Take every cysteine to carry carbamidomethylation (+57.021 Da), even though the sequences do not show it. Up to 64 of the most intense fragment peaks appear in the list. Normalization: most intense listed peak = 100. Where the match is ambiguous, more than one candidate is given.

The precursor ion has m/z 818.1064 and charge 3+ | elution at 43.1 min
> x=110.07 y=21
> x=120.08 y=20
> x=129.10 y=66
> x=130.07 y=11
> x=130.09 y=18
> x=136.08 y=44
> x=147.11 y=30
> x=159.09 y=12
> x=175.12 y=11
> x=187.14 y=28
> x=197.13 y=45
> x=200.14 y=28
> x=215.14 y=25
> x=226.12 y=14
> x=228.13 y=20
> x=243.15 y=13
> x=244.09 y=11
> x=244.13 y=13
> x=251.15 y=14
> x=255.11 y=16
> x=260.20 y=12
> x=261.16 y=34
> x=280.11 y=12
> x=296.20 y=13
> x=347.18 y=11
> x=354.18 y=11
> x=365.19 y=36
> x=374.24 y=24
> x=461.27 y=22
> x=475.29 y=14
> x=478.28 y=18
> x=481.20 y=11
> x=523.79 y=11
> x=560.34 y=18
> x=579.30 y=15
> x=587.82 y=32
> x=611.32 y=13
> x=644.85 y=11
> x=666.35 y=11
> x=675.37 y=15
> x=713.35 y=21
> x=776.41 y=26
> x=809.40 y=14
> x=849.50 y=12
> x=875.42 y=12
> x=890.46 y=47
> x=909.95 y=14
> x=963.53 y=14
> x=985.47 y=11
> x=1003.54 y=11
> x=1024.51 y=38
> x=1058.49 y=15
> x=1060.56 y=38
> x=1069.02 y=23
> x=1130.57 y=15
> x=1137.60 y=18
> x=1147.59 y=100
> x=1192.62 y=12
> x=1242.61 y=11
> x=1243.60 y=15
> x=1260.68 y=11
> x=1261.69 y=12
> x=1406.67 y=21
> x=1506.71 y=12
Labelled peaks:
- 147.11: y(1) +K
- 260.20: y(2) +L
- 374.24: y(3) +N
- 461.27: y(4) +S
- 560.34: y(5) +V
- 675.37: y(6) +D
- 776.41: y(7) +T
- 890.46: y(8) +N
- 1003.54: y(9) +L
- 1060.56: y(10) +G
- 1147.59: y(11) +S
- 1260.68: y(12) +I
- 228.13: b(2) +NI
- 365.19: b(3) +H
- 478.28: b(4) +I
- 963.53: b(8)
- 1192.62: b(10) +QT
- 129.10: y(1)-H2O
- 130.09: y(1)-NH3
- 1130.57: y(11)-NH3
- 347.18: b(3)-H2O
- 587.82: b(10)-H2O 2+
- 644.85: b(11)-NH3 2+
- 200.14: a(2)
- 187.14: internal TI-CO
- 197.13: internal TI-H2O
- 215.14: internal TI
- 244.09: internal DQ
- 251.15: internal IH
- 110.07: immonium H
- 1261.69: y(12) isotope
What it could be:
- NIHIKELDQTISGLNTDVSNLK, probability 99%
Formula: C105H178N30O37 | Precursor mass error: +0.2 ppm | Matched intensity: 60% | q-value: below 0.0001 | Measured neutral mass: 2451.297 Da | Order not fixed by the main ion series: N1-I2, K5-D8, Q9-T10

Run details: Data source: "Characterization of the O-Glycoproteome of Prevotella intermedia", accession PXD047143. Organism: Prevotella intermedia ATCC 25611 = DSM 20706. Experimental condition: strain: ATCC 25611. The enzyme used for digestion was trypsin. Measurements were performed with Orbitrap Fusion Lumos as the instrument.